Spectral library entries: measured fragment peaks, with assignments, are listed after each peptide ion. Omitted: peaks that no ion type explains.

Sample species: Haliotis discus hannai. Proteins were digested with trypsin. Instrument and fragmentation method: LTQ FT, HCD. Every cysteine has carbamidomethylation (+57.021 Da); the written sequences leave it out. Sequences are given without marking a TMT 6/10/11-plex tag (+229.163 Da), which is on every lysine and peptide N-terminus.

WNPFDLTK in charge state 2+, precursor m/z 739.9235
120.081 20 imm(F)
212.103 12 internal NP
217.133 21 internal PF-CO
230.170 999 intact tag
245.128 17 internal PF
359.170 14 internal NPF
359.247 11 y1-NH3
360.155 98 internal PFD
376.275 245 y1
388.254 185 a1
416.249 339 b1
459.312 12 y2-H2O
474.197 28 internal NPFD
475.280 15 y6++
477.322 205 y2
502.297 139 a2
530.291 361 b2
574.288 11 internal PFDLT
590.406 417 y3
627.344 26 b3
705.433 128 y4
730.916 12 precursor-H2O++
746.417 25 a4
774.413 37 b4
852.501 48 y5
889.439 235 b5
931.543 18 y6-H2O
949.553 324 y6
1002.521 43 b6
1046.575 25 y7-NH3
1063.597 107 y7
1103.568 14 b7
Conf.: 99%

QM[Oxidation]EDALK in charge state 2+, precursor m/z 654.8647
230.170 548 intact tag
330.233 181 a1
358.228 199 b1
376.275 330 y1
441.265 60 b2-CH4SO
489.359 78 y2
505.264 11 b2
560.396 295 y3
570.308 71 b3-CH4SO
622.865 999 precursor-CH4SO++
657.413 14 y4-H2O
675.423 71 y4
685.334 267 b4-CH4SO
749.332 26 b4
756.370 104 b5-CH4SO
786.455 19 y5-H2O
804.464 62 y5
820.368 13 b5
869.454 82 b6-CH4SO
887.505 138 y6-CH4SO
933.453 15 b6
Conf.: 99%

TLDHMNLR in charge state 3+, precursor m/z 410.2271
157.108 19 y1-H2O
158.092 105 y1-NH3
175.119 271 y1
200.139 108 internal NL-CO
225.098 32 internal DH-CO
228.134 48 internal NL
230.170 157 intact tag
241.111 15 internal HM-CO
246.090 130 internal MN
253.093 31 internal DH
258.633 11 y4-NH3++
269.106 26 internal HM
271.176 113 y2-NH3
288.203 79 y2
303.222 76 a1
331.217 261 b1
335.676 45 y5++
339.692 38 b4-H2O++
348.697 96 b4++
359.174 19 internal MNL
366.177 14 internal LDH
385.219 98 y3-NH3
393.189 16 y6++
402.245 328 y3
416.306 43 a2
426.290 20 b2-H2O
444.301 171 b2
449.730 12 y7++
471.239 19 b6++
516.259 30 y4-NH3
533.286 515 y4
559.328 999 b3
653.317 13 y5-NH3
668.394 20 a4
670.346 83 y5
678.376 45 b4-H2O
696.387 65 b4
767.361 14 y6-H2O
785.372 21 y6
Conf.: 99%